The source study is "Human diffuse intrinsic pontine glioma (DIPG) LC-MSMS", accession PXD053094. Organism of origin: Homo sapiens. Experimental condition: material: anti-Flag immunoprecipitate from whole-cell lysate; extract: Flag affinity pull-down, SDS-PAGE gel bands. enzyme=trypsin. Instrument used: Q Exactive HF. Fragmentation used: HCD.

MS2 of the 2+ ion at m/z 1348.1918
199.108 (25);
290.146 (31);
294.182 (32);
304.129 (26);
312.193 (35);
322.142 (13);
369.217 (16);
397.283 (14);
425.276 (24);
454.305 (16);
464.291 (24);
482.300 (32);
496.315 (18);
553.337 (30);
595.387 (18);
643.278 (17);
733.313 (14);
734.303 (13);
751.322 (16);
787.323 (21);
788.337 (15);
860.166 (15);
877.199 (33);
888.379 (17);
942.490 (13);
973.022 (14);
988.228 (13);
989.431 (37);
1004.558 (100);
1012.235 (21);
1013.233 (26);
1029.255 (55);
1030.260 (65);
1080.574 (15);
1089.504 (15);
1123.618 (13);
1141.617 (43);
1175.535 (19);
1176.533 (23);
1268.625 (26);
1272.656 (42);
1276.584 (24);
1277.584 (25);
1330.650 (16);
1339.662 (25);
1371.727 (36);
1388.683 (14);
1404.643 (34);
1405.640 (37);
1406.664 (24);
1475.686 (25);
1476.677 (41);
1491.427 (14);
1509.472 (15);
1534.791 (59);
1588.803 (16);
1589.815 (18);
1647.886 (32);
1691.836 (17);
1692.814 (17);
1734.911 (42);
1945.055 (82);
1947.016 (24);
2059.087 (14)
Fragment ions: 1004.558 -> y_8 | 1141.617 -> y_9 +H | 1272.656 -> y_10 +M | 1371.727 -> y_11 +V | 1534.791 -> y_12 +Y | 1647.886 -> y_13 +L | 1734.911 -> y_14 +S | 1945.055 -> y_16 +PL | 973.022 -> y_16++ | 2059.087 -> y_17 +N | 1080.574 -> y_18++ +T | 322.142 -> b_3 +YSA | 751.322 -> b_7 | 1691.836 -> b_15 | 1123.618 -> y_9-H2O | 304.129 -> b_3-H2O | 733.313 -> b_7-H2O | 734.303 -> b_7-NH3 | 1339.662 -> parent-NH3++
Top hit: YSAVDTNPLSLYVMHPFWNTIVK
How sure: secure, 99%
Mods: none | Elemental formula: C127H187N29O34S | Theoretical neutral mass: 2694.3516 Da | Mass error: +6.5 ppm | Share of listed intensity explained: 36% | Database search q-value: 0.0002 | From protein: Ethanolaminephosphotransferase 1 (SELENOI, Q9C0D9) | Position in protein: 20-42 | Species: Homo sapiens | Observed mass: 2694.369 Da | Order not shown by the fragments: Y1-A3, V4-D5, P8-L9, P16-K23